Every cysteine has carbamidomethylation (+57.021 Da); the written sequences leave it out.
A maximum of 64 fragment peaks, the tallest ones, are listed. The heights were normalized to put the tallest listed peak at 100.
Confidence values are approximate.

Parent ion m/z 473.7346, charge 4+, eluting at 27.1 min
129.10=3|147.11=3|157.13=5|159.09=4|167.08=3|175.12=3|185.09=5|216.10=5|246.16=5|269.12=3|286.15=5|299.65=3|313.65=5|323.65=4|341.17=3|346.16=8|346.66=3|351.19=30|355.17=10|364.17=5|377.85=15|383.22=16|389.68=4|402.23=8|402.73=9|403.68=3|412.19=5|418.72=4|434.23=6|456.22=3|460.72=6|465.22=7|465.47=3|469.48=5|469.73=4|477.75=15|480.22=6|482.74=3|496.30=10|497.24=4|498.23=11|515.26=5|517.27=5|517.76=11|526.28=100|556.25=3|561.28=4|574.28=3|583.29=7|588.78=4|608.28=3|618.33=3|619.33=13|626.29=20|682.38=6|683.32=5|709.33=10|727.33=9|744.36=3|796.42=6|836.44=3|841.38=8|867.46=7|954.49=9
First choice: ERPDQTNPSANWLHAR, high, 99%
Mass error: +0.4 ppm
Residues whose order the peaks leave open: E1-R2, P3-D4
Assigned peaks: 175.12 (y1) | 246.16 (y2) | 383.22 (y3) | 496.30 (y4) | 682.38 (y5) | 796.42 (y6) | 867.46 (y7) | 434.23 (y7^2) | 954.49 (y8) | 477.75 (y8^2) | 526.28 (y9^2) | 351.19 (y9^3) | 583.29 (y10^2) | 286.15 (b2) | 498.23 (b4) | 626.29 (b5) | 313.65 (b5^2) | 727.33 (b6) | 364.17 (b6^2) | 841.38 (b7) | 517.27 (y9-H2O^2) | 517.76 (y9-NH3^2) | 574.28 (y10-H2O^2) | 269.12 (b2-NH3) | 480.22 (b4-H2O) | 608.28 (b5-H2O) | 709.33 (b6-H2O) | 355.17 (b6-H2O^2) | 412.19 (b7-H2O^2) | 469.48 (precursor-NH3^4) | 167.08 (PS-H2O internal) | 185.09 (PS internal) | 216.10 (TN internal) | 556.25 (PSANW internal) | 159.09 (imm(W)) | 469.73 (precursor-NH3^4 M+1)

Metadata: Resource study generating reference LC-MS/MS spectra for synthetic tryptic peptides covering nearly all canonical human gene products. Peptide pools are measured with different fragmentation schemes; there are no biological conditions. Peptides were fragmented with HCD. Material: synthetic peptides.